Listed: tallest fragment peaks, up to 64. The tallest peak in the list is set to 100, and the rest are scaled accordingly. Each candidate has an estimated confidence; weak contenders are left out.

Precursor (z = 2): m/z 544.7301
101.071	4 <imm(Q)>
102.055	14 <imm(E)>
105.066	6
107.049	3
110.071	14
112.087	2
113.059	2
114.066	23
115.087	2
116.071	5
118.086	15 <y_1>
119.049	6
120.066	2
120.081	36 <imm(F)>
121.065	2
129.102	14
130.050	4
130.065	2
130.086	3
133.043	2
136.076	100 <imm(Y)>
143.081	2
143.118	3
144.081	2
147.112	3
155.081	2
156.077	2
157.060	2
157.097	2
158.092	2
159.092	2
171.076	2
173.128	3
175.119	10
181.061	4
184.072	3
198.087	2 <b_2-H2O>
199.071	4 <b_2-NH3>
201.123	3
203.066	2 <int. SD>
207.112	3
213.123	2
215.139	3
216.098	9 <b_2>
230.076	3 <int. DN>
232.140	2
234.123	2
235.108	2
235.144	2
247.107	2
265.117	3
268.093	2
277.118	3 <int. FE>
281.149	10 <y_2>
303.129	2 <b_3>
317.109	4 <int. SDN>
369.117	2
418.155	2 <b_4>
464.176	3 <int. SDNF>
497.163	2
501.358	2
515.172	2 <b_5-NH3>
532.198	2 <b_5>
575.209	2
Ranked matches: {"SQSDNFEYV": 0.99}
Mods: none
Backbone bonds with an ion: 6 of 8
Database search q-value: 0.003
Cleavage: one end was not made by the enzyme

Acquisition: Enzyme: trypsin.